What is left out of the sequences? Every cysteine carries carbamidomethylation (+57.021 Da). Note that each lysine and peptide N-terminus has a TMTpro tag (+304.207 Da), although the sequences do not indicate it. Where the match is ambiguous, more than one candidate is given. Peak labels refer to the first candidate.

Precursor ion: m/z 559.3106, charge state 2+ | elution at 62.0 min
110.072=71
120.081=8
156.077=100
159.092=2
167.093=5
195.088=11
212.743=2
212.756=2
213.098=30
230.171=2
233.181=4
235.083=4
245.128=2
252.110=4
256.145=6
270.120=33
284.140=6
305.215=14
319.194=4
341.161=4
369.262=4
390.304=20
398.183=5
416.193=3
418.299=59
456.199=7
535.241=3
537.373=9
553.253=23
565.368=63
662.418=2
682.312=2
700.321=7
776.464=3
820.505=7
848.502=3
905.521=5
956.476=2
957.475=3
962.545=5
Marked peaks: y1 +H 156.077, y2 +G 213.098, y3 +G 270.120, y4 +W 456.199, y5 +P 553.253, y6 +F 700.321, b1 +I 418.299, b2 +F 565.368, b3 +P 662.418, b4 +W 848.502, b5 +G 905.521, b6 +G 962.545, y2-H2O 195.088, y3-H2O 252.110, a1 390.304, a2 537.373, a4 820.505, internal FP 245.128, internal PW-CO 256.145, internal PW 284.140, internal PWG 341.161, internal PWGG 398.183, immonium H 110.072, immonium F 120.081, immonium W 159.092, whole tag 305.215
What it could be: {"IFPWGGH": "99%"}
Modified residues: only the fixed ones; Chemical formula: C49[13C]7H77N11[15N]2O11; Bond coverage: 6 of 6; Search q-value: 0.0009; Protein's organism: Homo sapiens; Termini: one end was not made by the enzyme; Order not fixed by the main ion series: none

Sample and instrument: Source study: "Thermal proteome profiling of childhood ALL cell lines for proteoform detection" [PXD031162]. This sample is of Homo sapiens origin. Experimental condition: material: cells; health: childhood B cell precursor acute lymphoblastic leukemia; extract: soluble protein after heat treatment; fraction: 55. Cleaved with trypsin. Which instrument and fragmentation? Q Exactive HF and HCD.